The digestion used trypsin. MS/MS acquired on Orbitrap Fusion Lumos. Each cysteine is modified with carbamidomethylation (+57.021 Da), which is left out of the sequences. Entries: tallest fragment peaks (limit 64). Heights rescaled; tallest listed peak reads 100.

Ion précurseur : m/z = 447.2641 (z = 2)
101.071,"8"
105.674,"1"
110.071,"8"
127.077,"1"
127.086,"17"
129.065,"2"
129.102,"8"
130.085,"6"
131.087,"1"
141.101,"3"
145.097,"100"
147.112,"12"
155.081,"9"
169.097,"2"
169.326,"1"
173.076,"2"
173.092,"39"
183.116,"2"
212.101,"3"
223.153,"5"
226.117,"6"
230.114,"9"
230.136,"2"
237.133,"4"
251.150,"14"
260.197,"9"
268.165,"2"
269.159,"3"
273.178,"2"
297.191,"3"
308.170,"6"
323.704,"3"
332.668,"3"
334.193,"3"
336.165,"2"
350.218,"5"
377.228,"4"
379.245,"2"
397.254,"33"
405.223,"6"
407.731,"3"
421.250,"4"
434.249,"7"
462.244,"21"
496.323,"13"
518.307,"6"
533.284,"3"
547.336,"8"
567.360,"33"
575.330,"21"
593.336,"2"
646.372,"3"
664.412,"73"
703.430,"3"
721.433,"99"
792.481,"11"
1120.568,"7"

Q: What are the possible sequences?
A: {"TAGPAVHLK": "confident, 99%"}

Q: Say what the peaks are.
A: 145.097 = a2+; 721.433 = y7+; 664.412 = y6+; 173.092 = b2+; 397.254 = y3+; 567.360 = y5+; 251.150 = internal HL; 496.323 = y4+; 147.112 = y1+; 260.197 = y2+; 155.081 = b2-H2O+; 230.114 = b3+; 129.102 = y1-H2O+; 101.071 = internal AG-CO; 110.071 = H immonium; 405.223 = internal PAVH; 226.117 = internal AGP; 308.170 = internal AVH; 130.085 = y1-NH3+; 518.307 = internal PAVHL; 223.153 = internal HL-CO; 350.218 = internal VHL; 237.133 = internal VH; 141.101 = internal PA-CO; 212.101 = b3-H2O+; 169.097 = internal PA; 379.245 = y3-H2O+; 129.065 = internal AG; 268.165 = internal PAV; 131.087 = y1-NH3+ isotope

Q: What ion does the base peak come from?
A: The m/z 145.097 peak is a2+, meaning the first 2 residues (TA), charge 1+, minus CO.

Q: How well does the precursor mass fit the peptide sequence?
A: The m/z should be 447.2638 in theory, so the error is +0.7 ppm.

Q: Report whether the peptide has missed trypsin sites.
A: Missed cleavages: none.

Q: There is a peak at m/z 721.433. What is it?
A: You are looking at y7+ at m/z 721.433, which corresponds to the last 7 residues (GPAVHLK), charge 1+.